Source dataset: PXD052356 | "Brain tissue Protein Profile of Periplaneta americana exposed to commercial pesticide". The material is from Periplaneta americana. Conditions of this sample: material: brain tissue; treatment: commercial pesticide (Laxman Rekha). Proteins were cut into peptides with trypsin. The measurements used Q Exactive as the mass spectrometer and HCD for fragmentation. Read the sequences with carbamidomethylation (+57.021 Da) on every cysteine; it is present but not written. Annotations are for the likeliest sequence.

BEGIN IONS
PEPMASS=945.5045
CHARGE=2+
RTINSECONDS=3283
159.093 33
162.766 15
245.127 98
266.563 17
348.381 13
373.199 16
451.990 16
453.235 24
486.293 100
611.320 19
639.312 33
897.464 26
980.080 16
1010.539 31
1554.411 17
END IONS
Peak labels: 486.29 y4, 897.46 y7 +YTF, 1010.54 y8 +I, 453.24 b4, 639.31 b5 +W, 611.32 a5, 245.13 int FP, 159.09 imm(W)
Peptide matches:
* [-17.0265]-QLLDWLQIYTFPLEK (prob. 90%)
Mods: cyclisation to pyroglutamate on the N-terminus | Intensity explained: 77% | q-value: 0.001 | Source protein: Amidohydrolase-related domain-containing protein (ANN_01836, A0ABQ8TWE7) | Taxon: Periplaneta americana